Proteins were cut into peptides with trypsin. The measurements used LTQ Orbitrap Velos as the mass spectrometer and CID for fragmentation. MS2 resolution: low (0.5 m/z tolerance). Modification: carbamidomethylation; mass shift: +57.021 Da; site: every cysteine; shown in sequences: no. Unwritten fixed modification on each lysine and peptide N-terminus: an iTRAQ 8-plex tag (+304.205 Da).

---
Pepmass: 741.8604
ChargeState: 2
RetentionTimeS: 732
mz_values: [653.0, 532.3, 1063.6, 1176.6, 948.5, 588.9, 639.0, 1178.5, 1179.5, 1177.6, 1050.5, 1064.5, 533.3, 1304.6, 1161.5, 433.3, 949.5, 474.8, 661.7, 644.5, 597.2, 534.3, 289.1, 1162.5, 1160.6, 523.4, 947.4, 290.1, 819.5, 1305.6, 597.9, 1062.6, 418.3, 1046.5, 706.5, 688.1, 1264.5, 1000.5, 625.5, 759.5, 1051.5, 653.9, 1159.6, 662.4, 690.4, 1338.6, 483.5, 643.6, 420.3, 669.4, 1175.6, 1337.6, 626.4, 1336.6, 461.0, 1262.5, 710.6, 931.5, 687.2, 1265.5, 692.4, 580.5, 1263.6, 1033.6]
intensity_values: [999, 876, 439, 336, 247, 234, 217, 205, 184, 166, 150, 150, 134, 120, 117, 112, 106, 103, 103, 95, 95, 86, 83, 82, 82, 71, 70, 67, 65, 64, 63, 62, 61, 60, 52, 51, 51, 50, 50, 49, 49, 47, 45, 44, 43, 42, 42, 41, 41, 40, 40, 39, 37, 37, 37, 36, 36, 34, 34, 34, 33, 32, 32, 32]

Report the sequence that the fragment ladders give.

The 2+ precursor at m/z 741.8604 corresponds to a neutral mass of 1481.706 Da.

Starting from water plus a proton (19.018), the y series reads from the C-terminus:
y? 420.3: +401.3 = a gap, left open
y? 949.5: +529.2 = a gap consistent with K(+304.21) + P
y? 1050.5: +101.0 = T
Last y ion to whole peptide (MH+): 432.2 = Q with the terminal +304.21

From a start of one proton (1.007), the b ions read from the N-terminal end:
b1 433.3: +432.3 = Q with the terminal +304.21
b2 534.3: +101.0 = T
b3 690.4: +156.1 = R
b4 819.5: +129.1 = E
b5 948.5: +129.0 = E
b6 1063.6: +115.1 = D
b7 1176.6: +113.0 = L/I
b8 1304.6: +128.0 = Q
From: last b ion; to: whole peptide (MH+ - H2O); difference: 160.1 = C(+57.02)

QTREEDLQC matches; calculated mass 1481.709 Da. Note that the steps do not separate L from I.

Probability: 99%
Fragment matches: 420.3 (y3), 949.5 (y7), 1050.5 (y8), 433.3 (b1), 534.3 (b2), 690.4 (b3), 819.5 (b4), 948.5 (b5), 474.8 (b5++), 1063.6 (b6), 532.3 (b6++), 1176.6 (b7), 588.9 (b7++), 1304.6 (b8), 653.0 (b8++), 289.1 (y2-H2O), 931.5 (b5-NH3), 1046.5 (b6-NH3), 1159.6 (b7-NH3), 662.4 (a3), 1051.5 (y8 isotope), 1064.5 (b6 isotope), 1177.6 (b7 isotope), 1305.6 (b8 isotope)